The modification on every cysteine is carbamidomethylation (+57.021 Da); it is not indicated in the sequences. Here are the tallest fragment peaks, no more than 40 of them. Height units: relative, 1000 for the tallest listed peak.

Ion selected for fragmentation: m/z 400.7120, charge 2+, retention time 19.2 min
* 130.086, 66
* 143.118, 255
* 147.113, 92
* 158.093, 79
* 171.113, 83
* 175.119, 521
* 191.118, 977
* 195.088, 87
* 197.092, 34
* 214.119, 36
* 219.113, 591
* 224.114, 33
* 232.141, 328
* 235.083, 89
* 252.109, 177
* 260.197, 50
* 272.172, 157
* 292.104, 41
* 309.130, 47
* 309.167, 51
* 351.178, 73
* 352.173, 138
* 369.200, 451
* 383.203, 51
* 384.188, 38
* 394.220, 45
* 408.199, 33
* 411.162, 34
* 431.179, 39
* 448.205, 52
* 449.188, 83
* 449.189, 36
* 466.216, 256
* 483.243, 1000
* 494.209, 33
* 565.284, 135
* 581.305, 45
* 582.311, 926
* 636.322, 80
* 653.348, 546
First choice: FAVNHGR
Certainty: secure, 99%
Mods: none; Error: +0.7 ppm; Share of listed intensity explained: 87%; Bond coverage: 6 of 6; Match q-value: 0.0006; From protein: Fibronectin (FN1, Q28377); Protein positions: 978-984; Observed mass: 799.409 Da
Assigned peaks: 483.243 is y4, 191.118 is a2, 582.311 is y5, 219.113 is b2, 653.348 is y6, 175.119 is y1, 369.200 is y3, 232.141 is y2, 466.216 is y4-NH3, 143.118 is internal AV-CO, 252.109 is internal NH, 352.173 is y3-NH3, 565.284 is y5-NH3, 195.088 is internal HG, 171.113 is internal AV, 636.322 is y6-NH3, 158.093 is y1-NH3, 351.178 is internal VNH, 309.130 is internal NHG, 214.119 is internal VN, 408.199 is internal VNHG, 224.114 is internal NH-CO

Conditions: The material is from Equus caballus. The study profiles the equine synovial fluid proteome to find protein markers that separate septic from non-septic joint disease, and osteoarthritis from osteochondrosis. Synovial fluid from clinically diagnosed horses and from healthy abattoir joints was compared by label-free quantitative proteomics. The runs here cover the healthy, osteoarthritis and osteochondrosis groups. Conditions of this sample: material: synovial fluid; health: osteochondrosis; extract: ProteoMiner low-abundance protein enrichment, on-bead tryptic digest. Proteins were subjected to digestion with trypsin. Instrument for these spectra: Q Exactive.